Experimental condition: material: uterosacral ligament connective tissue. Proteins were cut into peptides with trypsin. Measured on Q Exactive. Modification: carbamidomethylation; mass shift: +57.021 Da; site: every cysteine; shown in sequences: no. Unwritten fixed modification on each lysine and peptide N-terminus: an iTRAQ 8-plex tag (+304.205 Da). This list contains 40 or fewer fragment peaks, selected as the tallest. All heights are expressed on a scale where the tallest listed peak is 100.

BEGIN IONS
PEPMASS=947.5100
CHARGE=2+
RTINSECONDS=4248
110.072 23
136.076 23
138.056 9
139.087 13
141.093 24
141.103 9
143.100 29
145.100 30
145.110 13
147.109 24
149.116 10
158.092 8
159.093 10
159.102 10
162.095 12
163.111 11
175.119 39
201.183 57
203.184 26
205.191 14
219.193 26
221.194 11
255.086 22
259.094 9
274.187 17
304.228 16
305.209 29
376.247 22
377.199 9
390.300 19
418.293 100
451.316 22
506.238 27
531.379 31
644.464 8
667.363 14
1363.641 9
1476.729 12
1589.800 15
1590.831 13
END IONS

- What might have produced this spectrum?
  LLIQESVWDEAMR
Conf.: 90%
Lower-ranked matches: none close

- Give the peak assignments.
  418.29 is b1 | 175.12 is y1 | 531.38 is b2 | 506.24 is y4 | 390.30 is a1 | 1476.73 is y12 | 159.09 is Imm-W | 377.20 is y3 | 1363.64 is y11 | 158.09 is y1-NH3 | 644.46 is b3

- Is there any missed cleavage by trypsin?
  Missed cleavages: none.